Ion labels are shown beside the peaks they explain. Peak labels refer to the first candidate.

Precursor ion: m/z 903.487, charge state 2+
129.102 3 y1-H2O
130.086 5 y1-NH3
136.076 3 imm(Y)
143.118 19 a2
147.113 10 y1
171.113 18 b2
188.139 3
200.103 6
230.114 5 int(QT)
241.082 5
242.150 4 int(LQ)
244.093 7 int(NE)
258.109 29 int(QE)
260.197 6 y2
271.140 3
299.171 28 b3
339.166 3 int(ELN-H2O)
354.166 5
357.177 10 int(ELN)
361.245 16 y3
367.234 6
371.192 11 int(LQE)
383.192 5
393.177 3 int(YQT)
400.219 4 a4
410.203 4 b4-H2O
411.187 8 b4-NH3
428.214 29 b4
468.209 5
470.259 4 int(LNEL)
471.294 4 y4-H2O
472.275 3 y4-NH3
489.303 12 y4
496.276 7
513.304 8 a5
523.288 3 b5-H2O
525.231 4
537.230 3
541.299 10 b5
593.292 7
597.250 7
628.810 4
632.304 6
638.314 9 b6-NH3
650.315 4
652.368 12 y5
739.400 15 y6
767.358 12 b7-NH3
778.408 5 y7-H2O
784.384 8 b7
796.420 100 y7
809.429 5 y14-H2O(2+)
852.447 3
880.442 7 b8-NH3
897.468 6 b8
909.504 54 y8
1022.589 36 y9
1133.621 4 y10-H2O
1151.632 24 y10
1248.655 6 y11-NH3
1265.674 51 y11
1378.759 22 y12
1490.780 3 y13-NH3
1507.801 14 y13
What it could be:
- GLQELNELIGSYQTLK (99%)
Modifications: none
Molecular formula: C80H132N20O27
Monoisotopic mass: 1804.9571 Da
Explained intensity: 89%
Cleavages seen: 14 of 15
Species: Synechocystis sp.
Precursor neutral mass: 1804.959 Da

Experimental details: Source organism: Synechocystis sp. PCC 6803 substr. GT-I. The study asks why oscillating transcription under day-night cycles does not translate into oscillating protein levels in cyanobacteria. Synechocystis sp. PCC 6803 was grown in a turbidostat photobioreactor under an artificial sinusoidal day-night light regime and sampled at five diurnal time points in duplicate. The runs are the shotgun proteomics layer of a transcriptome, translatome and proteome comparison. Experimental condition: strain: PCC 6803 substrain GT-I; material: cells; medium: BG-11; setting: turbidostat photobioreactor, artificial day-night light regime, 7% CO2. The proteins underwent trypsin digestion. For these measurements the instrument was Q Exactive HF and fragmentation was done by HCD.